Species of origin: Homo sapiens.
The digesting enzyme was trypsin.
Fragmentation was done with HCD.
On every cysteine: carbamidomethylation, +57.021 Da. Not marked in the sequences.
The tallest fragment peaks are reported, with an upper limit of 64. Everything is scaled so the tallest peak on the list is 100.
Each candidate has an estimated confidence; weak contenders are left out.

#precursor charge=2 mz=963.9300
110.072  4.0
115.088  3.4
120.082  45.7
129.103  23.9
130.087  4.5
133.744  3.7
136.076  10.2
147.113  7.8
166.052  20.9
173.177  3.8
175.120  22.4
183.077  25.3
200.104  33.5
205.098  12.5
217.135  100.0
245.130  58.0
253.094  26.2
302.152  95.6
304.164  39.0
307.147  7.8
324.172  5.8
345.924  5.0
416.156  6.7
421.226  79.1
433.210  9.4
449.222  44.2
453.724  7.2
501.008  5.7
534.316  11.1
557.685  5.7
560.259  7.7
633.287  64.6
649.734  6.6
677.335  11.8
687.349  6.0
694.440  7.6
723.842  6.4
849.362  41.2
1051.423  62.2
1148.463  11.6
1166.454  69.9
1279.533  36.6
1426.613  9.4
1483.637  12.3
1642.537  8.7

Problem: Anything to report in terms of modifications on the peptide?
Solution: Nope.

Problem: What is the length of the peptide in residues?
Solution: 17 residues in total.

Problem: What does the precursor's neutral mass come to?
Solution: M = (m/z − 1.00728) × 2 = 1925.845 Da.

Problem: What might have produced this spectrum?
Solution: AQPFGFIDSDTDAEEER
Confidence: firm
Not ruled out: n/a

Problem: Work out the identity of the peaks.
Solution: {"175.120": "y1", "304.164": "y2", "433.210": "y3", "633.287": "y5", "849.362": "y7", "1051.423": "y9", "1166.454": "y10", "1279.533": "y11", "1426.613": "y12", "1483.637": "y13", "200.104": "b2", "183.077": "b2-NH3", "205.098": "int(FG)", "217.135": "int(PF-CO)", "245.130": "int(PF)", "302.152": "int(PFG)", "449.222": "int(PFGF)", "677.335": "int(PFGFID)", "120.082": "immonium F"}